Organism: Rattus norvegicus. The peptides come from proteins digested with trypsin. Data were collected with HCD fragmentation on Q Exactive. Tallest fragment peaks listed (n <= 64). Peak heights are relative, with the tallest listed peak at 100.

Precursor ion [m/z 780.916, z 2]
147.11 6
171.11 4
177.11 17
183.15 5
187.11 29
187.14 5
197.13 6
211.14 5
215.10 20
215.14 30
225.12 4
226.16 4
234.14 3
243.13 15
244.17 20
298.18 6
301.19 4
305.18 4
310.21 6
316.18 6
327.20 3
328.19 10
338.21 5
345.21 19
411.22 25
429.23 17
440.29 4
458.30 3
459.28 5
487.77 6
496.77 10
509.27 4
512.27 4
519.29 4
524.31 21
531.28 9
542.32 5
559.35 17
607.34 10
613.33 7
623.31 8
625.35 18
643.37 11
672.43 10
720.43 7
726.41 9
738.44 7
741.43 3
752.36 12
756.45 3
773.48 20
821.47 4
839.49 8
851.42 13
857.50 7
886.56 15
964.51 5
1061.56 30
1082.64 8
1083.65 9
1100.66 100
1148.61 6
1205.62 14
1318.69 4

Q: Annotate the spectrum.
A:
- y10, 1061.56
- a2, 215.14
- b2, 243.13
- y12, 1205.62
- y8, 851.42
- y7, 752.36
- y10²⁺, 531.28
- y6, 623.31
- int. PLV, 310.21
- y1, 147.11
- int. SPL, 298.18
- b3-H2O, 338.21
- y9, 964.51
- y5, 509.27
- b2-H2O, 225.12
- y13, 1318.69
- y3, 305.18
- y2, 234.14

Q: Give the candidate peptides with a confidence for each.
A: ELLGSPLVENGFASK
P(correct): 0.99

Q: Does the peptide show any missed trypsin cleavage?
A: None.

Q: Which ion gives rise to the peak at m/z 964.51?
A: mz=964.51; ion=y9; description=the last 9 residues (LVENGFASK), charge 1+

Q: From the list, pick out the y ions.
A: y1, y2, y3, y5, y6, y7, y8, y9, y10, y12 and y13.

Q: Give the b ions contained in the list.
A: b2.